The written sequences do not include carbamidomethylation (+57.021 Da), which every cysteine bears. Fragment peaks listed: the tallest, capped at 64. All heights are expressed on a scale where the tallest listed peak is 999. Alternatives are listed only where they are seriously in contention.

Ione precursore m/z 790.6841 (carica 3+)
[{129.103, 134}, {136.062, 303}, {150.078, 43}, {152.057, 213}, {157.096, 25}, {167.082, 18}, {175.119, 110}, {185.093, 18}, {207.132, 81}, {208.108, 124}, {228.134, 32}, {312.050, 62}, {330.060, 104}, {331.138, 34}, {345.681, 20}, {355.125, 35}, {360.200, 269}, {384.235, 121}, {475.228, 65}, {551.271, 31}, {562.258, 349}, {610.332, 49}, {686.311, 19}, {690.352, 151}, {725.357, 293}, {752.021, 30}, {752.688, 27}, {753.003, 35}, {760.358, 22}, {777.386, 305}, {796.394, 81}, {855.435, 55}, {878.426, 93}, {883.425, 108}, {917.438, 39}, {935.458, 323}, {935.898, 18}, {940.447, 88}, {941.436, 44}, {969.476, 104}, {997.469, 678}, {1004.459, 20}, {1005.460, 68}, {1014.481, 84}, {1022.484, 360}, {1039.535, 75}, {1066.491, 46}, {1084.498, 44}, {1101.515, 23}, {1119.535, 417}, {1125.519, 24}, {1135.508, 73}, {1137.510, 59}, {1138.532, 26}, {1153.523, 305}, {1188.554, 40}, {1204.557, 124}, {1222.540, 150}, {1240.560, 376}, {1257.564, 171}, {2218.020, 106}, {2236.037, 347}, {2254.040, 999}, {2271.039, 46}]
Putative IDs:
1) VQRPEDASGGSS(ph)PSGTSKSDANR (confidence 0.98)
Modifications: phosphorylation on S12; Chemical formula: C89H149N32O42P; Theoretical neutral mass: 2369.0245 Da; Share of listed intensity explained: 54%; Backbone bonds with an ion: 19 of 22; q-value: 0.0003; Protein's organism: Mus musculus
Labelled peaks: 157.10 PS-CO internal | 167.08 PS-H2O internal | 175.12 y1 | 185.09 PS internal | 228.13 b2 | 345.68 y6 2+ | 360.20 y3 | 384.24 b3 | 475.23 y4 | 551.27 y11-H2O 2+ | 562.26 y5 | 610.33 b5 | 690.35 y6 | 725.36 b6 | 760.36 y7-NH3 | 777.39 y7 | 796.39 b7 | 855.44 a8 | 878.43 y8 | 883.43 b8 | 917.44 y9-H2O | 935.46 y9 | 940.45 b9 | 969.48 a10 | 997.47 b10 | 1005.46 y10-NH3 | 1022.48 y10 | 1066.49 b11-H2O | 1084.50 b11 | 1119.54 y11 | 1153.52 b12-H3PO4 | 1188.55 y12-H3PO4

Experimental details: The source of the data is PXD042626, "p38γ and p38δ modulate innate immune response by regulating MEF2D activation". The sample under study is from Mus musculus. Proteolysis was carried out with trypsin. The measurements were made on Q Exactive HF.